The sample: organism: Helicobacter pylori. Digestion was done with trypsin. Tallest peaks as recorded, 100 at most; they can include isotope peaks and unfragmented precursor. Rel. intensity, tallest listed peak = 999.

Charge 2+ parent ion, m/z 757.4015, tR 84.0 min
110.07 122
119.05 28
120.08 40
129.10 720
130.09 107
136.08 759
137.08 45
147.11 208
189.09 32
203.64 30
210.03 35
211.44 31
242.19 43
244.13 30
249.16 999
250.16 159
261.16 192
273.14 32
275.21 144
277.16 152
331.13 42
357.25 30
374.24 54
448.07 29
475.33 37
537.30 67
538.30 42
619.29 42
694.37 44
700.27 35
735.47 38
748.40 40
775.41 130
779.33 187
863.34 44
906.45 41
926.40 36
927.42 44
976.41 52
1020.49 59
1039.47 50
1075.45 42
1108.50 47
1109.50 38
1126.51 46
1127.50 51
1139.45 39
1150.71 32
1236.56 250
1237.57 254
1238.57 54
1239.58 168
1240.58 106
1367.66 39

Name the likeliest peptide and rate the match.
RYSEQDFISLKK, 99%

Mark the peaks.
y1 (147.11); y2 (275.21); y4 (475.33); y6 (735.47); b6 (779.33); b7 (926.40); b8 (1039.47); b9 (1126.51); b10 (1239.58); y1-H2O (129.10); y1-NH3 (130.09); b9-H2O (1108.50); prec-H2O(2+) (748.40); immonium F (120.08); immonium Y (136.08); immonium Y 13C (137.08); b9-H2O 13C (1109.50); b10 13C (1240.58)

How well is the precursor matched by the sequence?
The expected m/z is 757.4041, making the error -3.4 ppm.